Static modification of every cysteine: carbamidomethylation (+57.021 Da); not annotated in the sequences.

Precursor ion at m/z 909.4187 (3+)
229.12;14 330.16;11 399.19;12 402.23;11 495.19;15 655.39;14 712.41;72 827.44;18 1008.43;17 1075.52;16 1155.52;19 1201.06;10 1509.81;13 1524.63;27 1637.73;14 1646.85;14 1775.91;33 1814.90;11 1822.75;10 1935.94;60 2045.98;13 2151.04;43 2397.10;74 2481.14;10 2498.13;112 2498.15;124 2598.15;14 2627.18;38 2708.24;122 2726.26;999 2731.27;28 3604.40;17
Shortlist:
1. VETSCSQCGAHLGHIFDDGPRPTGK | firm
Modifications: only the fixed ones; Error: +0.2 ppm; Explained intensity: 75%; Bond coverage: 13 of 24; Protein match: Methionine-R-sulfoxide reductase B3 (MSRB3, Q8IXL7); Organism: Homo sapiens; Order not shown by the fragments: S6-A10, L12-H14, F16-D17, P20-R21, P22-K25
Annotated peaks:
229.12;14 [b2] 330.16;11 [b3] 399.19;12 [b4-H2O] 402.23;11 [y4] 495.19;15 [unknown] 655.39;14 [y6] 712.41;72 [y7] 827.44;18 [y8] 1008.43;17 [unknown] 1075.52;16 [y20^2] 1155.52;19 [y21^2] 1201.06;10 [unknown] 1509.81;13 [y14] 1524.63;27 [b14] 1637.73;14 [b15] 1646.85;14 [y15] 1775.91;33 [unknown] 1814.90;11 [unknown] 1822.75;10 [unknown] 1935.94;60 [unknown] 2045.98;13 [y19-NH3] 2151.04;43 [unknown] 2397.10;74 [y22] 2481.14;10 [y23-NH3] 2498.13;112 [y23] 2498.15;124 [unknown] 2598.15;14 [unknown] 2627.18;38 [y24] 2708.24;122 [unknown] 2726.26;999 [precursor] 2731.27;28 [unknown] 3604.40;17 [unknown]

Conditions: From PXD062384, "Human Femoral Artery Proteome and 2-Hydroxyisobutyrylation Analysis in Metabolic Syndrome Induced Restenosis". The sample is from Homo sapiens. Proteolytic enzyme: trypsin. Instrument: timsTOF Pro. Fragments with a clear isotope pattern were recalculated as singly charged ions.